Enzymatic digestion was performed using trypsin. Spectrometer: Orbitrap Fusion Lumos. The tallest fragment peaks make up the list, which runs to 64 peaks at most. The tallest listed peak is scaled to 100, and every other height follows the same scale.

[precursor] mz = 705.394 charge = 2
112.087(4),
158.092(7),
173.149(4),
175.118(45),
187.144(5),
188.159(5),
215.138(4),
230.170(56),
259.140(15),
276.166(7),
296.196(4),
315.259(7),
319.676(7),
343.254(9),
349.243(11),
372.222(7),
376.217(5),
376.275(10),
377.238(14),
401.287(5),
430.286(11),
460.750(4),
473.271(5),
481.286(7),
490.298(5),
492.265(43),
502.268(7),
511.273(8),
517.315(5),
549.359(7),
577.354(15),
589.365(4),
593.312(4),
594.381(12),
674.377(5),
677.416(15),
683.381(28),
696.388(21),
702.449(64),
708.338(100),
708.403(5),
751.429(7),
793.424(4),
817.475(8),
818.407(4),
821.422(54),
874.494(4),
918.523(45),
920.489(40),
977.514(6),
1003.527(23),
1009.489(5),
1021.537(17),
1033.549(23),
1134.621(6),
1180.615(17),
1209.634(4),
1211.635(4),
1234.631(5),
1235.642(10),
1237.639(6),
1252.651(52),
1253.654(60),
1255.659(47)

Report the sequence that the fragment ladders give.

Taking the precursor at m/z 705.394 with its charge of 2+, we get a neutral mass of 1408.773 Da.

Start at 19.018 (water plus a proton) and follow the y series from the C-terminus:
y1 175.118: +156.100 = R
y2 276.166: +101.048 = T
y4 490.298: +214.132 = a gap consistent with L/I + T
y5 589.365: +99.067 = V
y6 702.449: +113.084 = L/I
y7 817.475: +115.026 = D
y8 918.523: +101.048 = T
y9 1033.549: +115.026 = D
Delta (MH+ - last y): 376.23 = F with the terminal +229.16

Take a proton (1.007) as the start and read the b series from the N-terminus:
b1 377.238: +376.231 = F with the terminal +229.16
b2 492.265: +115.027 = D
b3 593.312: +101.047 = T
b4 708.338: +115.026 = D
b5 821.422: +113.084 = L/I
b6 920.489: +99.067 = V
b7 1021.537: +101.048 = T
b8 1134.621: +113.084 = L/I
How far from the last b ion to MH+ minus water? 257.15 = a gap consistent with R + T

Matched peptide: (+229.16)-FDTDIVTLTR. Calculated mass: 1408.776 Da. The masses do not tell L from I, so that choice is not read from the ladders.

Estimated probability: 0.99
Marked peaks:
mz,ion
175.118,y1 +R
276.166,y2 +T
490.298,y4 +TL
589.365,y5 +V
702.449,y6 +I
817.475,y7 +D
918.523,y8 +T
1033.549,y9 +D
377.238,b1 +(+229.16)-F
492.265,b2 +D
593.312,b3 +T
708.338,b4 +D
821.422,b5 +I
920.489,b6 +V
1021.537,b7 +T
1134.621,b8 +L
158.092,y1-NH3
259.140,y2-NH3
372.222,y3-NH3
473.271,y4-NH3
1003.527,b7-H2O
349.243,a1
793.424,a5
696.388,precursor-H2O(2+)
187.144,internal-TL-CO
215.138,internal-TL
112.087,immonium R-NH3
230.170,whole tag